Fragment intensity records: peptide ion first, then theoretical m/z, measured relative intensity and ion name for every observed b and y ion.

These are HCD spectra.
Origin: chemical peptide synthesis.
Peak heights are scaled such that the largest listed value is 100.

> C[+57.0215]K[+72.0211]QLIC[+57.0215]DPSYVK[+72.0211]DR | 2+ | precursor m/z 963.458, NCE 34
175.119 39 y1
290.146 3 y2
490.262 9 y3
589.330 5 y4
752.394 2 y5
839.426 3 y6
936.479 100 y7
1051.505 11 y8
1436.655 13 b11

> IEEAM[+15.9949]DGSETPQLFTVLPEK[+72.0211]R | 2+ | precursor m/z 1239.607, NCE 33
175.119 16 y1
243.134 8 b2
372.177 8 b3
375.235 24 y2
443.214 4 b4
590.249 3 b5
601.330 100 y4
705.276 5 b6
714.414 51 y5
813.483 10 y6
914.531 27 y7
1061.599 26 y8
1174.683 9 y9
1399.794 74 y11
1500.842 17 y12
1629.885 8 y13
1716.917 3 y14
1773.938 8 y15

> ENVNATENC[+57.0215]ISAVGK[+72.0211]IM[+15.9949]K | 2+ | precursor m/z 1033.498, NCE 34
147.113 16 y1
244.093 100 b2
294.148 55 y2
343.161 17 b3
407.232 35 y3
528.241 17 b5
607.348 15 y4
664.370 59 y5
763.438 23 y6
834.475 14 y7
921.507 47 y8

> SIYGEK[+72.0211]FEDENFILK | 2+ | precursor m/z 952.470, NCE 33
147.113 31 y1
201.123 46 b2
260.197 57 y2
364.187 9 b3
373.281 30 y3
421.208 9 b4
520.349 100 y4
550.251 42 b5

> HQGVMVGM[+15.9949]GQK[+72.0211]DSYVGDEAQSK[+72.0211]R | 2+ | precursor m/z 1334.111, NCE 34
175.119 29 y1
266.125 100 b2
323.146 21 b3
375.235 16 y2
422.215 52 b4
462.267 24 y3
553.255 19 b5
652.324 23 b6
661.363 27 y5
790.405 77 y6
905.432 26 y7
962.454 55 y8
1061.522 22 y9
1311.618 92 y11
1426.645 19 y12

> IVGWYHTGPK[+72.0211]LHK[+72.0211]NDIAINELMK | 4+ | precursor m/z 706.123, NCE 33
147.113 57 y1
213.160 88 b2
270.181 13 b3
278.153 37 y2
374.207 7 y6^2+
391.237 19 y3
520.280 14 y4
634.323 40 y5
730.057 10 b18^3+
735.056 24 y18^3+
747.407 32 y6
749.390 29 y12^2+
789.411 17 y19^3+
805.932 8 y13^2+
818.444 48 y7
870.444 100 y21^3+
903.467 30 y22^3+
931.528 29 y8
945.979 23 b15^2+
954.517 26 y15^2+
983.027 78 y16^2+
1033.551 67 y17^2+
1046.555 16 y9
1102.081 41 y18^2+
1160.598 38 y10
1183.612 20 y19^2+
1360.714 33 y11
1497.773 15 y12

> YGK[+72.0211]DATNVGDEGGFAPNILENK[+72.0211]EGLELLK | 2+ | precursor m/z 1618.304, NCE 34
421.208 70 b3
536.235 60 b4
672.429 91 y6
708.320 71 b6
801.472 82 y7
1115.631 64 y9
1244.673 62 y10
1357.757 56 y11
1681.937 100 y14

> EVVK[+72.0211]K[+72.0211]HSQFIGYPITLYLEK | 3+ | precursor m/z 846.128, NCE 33
147.113 7 y1
229.118 28 b2
276.155 8 y2
328.187 4 b3
389.239 13 y3
476.759 4 b7^2+
488.789 22 y8^2+
528.303 2 b4
540.788 9 b8^2+
552.303 26 y4
570.321 7 y9^2+
614.322 7 b9^2+
665.387 14 y5
699.375 4 b11^2+
728.419 3 b5
766.435 47 y6
865.478 7 b6
879.519 15 y7
904.983 5 y15^2+
952.510 8 b7
976.571 100 y8
1005.041 3 y16^2+
1074.572 3 b17^2+
1080.568 15 b8
1105.099 3 y17^2+
1139.635 11 y9
1154.633 8 y18^2+
1196.656 51 y10
1227.637 17 b9
1309.740 9 y11
1340.721 6 b10
1397.742 12 b11
1456.809 5 y12
1560.806 5 b12
1584.867 2 y13
1671.899 3 y14

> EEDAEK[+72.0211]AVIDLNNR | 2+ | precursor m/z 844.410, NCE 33
175.119 21 y1
259.092 10 b2
289.162 6 y2
374.119 6 b3
403.205 14 y3
445.157 8 b4
516.289 57 y4
631.316 46 y5
744.400 64 y6
774.315 5 b6
843.468 53 y7
914.505 100 y8
1114.621 45 y9
1243.664 22 y10
1314.701 6 y11
1429.728 9 y12